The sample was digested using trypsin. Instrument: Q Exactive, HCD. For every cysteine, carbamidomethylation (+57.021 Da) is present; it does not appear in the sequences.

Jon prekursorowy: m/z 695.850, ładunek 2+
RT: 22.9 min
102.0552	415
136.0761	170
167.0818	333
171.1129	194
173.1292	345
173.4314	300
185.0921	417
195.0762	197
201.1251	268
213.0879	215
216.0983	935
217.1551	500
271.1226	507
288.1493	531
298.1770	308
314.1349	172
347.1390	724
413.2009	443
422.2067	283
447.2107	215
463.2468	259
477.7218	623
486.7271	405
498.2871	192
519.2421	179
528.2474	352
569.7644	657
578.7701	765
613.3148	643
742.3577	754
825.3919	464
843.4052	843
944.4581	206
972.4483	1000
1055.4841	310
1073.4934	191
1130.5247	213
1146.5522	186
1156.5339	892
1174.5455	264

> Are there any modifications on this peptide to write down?
Negative.

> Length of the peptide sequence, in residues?
A total of 12 residues.

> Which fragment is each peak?
972.4483: b8; 1156.5339: b10-H2O; 843.4052: b7; 578.7701: b10-H2O^2; 742.3577: b6; 613.3148: b5; 477.7218: b8-H2O^2; 288.1493: b2; 271.1226: b2-NH3; 217.1551: y2; 825.3919: b7-H2O; 413.2009: b7-H2O^2; 102.0552: imm(E); 486.7271: b8^2; 528.2474: b9-H2O^2; 173.1292: internal TV-CO; 1055.4841: b9-H2O; 422.2067: b7^2; 201.1251: internal TV; 1174.5455: b10; 944.4581: a8; 498.2871: b4; 1073.4934: b9; 1146.5522: a10

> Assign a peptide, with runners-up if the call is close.
MRPLDETETTVV
Match confidence: 99%

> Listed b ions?
b2, b4, b5, b6, b7, b8, b9 and b10.

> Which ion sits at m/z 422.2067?
That peak, m/z 422.2067, is b7^2: the first 7 residues (MRPLDET), charge 2+.